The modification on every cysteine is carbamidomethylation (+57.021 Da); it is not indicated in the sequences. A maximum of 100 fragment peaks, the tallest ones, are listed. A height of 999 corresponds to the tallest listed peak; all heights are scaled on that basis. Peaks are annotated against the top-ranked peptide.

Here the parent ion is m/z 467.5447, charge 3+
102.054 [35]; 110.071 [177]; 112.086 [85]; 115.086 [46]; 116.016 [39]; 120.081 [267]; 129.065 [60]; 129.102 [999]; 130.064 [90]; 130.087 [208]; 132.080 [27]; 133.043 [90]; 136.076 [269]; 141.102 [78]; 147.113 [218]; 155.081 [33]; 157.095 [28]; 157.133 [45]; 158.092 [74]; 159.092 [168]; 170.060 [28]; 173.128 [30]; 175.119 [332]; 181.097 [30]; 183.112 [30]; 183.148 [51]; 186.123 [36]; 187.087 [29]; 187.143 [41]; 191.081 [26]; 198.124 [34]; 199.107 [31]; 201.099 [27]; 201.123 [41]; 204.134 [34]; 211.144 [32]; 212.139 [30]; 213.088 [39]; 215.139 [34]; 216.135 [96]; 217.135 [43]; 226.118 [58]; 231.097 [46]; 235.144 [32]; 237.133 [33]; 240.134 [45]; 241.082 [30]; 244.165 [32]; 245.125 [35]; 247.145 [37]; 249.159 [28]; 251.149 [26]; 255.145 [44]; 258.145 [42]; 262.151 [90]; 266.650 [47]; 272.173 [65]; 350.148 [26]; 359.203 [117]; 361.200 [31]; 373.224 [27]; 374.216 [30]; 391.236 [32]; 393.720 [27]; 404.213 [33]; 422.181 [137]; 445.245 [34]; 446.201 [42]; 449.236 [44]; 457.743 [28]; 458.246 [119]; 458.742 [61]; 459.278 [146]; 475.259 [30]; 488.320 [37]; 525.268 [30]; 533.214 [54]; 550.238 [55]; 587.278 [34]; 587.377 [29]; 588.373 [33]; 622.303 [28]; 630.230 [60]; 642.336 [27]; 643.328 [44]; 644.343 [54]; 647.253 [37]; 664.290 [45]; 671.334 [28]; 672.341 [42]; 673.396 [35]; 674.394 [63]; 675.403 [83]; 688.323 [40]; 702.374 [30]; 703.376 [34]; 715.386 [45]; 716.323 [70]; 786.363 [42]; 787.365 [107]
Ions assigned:
112.086	immonium R-NH3
133.043	immonium C(cam)
136.076	immonium Y
158.092	y1-NH3
159.092	immonium W
175.119	y1
211.144	b2-NH3
245.125	y2-NH3
262.151	y2
373.224	b3-H2O
391.236	b3
422.181	y3
533.214	y4-NH3
550.238	y4
647.253	y5-NH3
664.290	y5
Assignment: KVYWCNQCSR [99%]
Formula: C59H89N19O17S2; Theoretical neutral mass: 1399.6125 Da; Mass error: -0.2 ppm; Bond coverage: 6 of 9; Neutral mass: 1399.612 Da; Order not shown by the fragments: K1-Y3, W4-C5

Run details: Experimental condition: run type: standard. Peptides were fragmented with HCD. No biological sample was used; the peptides were synthesised.